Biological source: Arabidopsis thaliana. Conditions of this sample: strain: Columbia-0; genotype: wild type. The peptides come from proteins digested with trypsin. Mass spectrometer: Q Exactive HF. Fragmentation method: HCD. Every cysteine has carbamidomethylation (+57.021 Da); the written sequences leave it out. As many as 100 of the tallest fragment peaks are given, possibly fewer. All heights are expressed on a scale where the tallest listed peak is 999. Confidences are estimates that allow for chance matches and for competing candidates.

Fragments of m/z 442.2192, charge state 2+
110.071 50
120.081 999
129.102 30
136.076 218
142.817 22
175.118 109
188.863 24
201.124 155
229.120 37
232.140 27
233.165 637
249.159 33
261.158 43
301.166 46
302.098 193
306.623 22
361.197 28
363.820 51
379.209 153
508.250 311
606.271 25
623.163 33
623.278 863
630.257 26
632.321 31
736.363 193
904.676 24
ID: FLDEGFR
Est. probability: 0.50
Not ruled out: FIDEGFR 0.50
These differ only by I and L, which have the same mass.
Observed mass: 882.424 Da
Ions assigned (top candidate): 120.081 -> imm F; 623.278 -> y5; 233.165 -> a2; 508.250 -> y4; 736.363 -> y6; 302.098 -> DEG internal; 201.124 -> LD-CO internal; 379.209 -> y3; 175.118 -> y1; 261.158 -> b2; 229.120 -> LD internal; 361.197 -> y3-H2O